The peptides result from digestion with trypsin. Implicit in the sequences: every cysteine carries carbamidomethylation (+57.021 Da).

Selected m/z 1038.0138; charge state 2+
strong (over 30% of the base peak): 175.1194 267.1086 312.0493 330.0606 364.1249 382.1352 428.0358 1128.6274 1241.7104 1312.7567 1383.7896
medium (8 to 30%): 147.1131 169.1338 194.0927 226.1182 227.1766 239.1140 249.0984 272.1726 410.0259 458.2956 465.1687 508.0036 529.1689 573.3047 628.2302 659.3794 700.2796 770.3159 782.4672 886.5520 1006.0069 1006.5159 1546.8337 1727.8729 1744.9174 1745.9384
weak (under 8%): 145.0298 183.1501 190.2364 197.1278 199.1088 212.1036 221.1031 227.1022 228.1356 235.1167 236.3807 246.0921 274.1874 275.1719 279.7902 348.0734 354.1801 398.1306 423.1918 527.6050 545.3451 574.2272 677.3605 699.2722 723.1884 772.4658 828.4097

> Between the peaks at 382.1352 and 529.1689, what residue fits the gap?
The spacing comes out at 147.0337. That corresponds to methionine (M) with oxidation, residue mass 147.0354.

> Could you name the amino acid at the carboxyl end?
Arginine, R.

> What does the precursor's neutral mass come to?
Neutral mass: 2074.013 Da; formula: (m/z − 1.00728) × 2.

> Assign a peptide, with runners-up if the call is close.
HEDM[Oxidation]YAAINELINKLER - 99%

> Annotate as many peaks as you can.
y1 at 175.1194; y4 at 545.3451; y5 at 659.3794; y6 at 772.4658; y9 at 1128.6274; y10 at 1241.7104; y11 at 1312.7567; y12 at 1383.7896; y13 at 1546.8337; b2 at 267.1086; b3 at 382.1352; b4 at 529.1689; y15-CH4SO at 1744.9174; b2-H2O at 249.0984; b3-H2O at 364.1249; b4-CH4SO at 465.1687; b5-CH4SO at 628.2302; b6-CH4SO at 699.2722; a2 at 239.1140; p-CH4SO^2 at 1006.0069; int LI at 227.1766; int IN at 228.1356

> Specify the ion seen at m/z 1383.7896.
m/z 1383.7896 corresponds to y12, i.e. the last 12 residues (AAINELINKLER), charge 1+.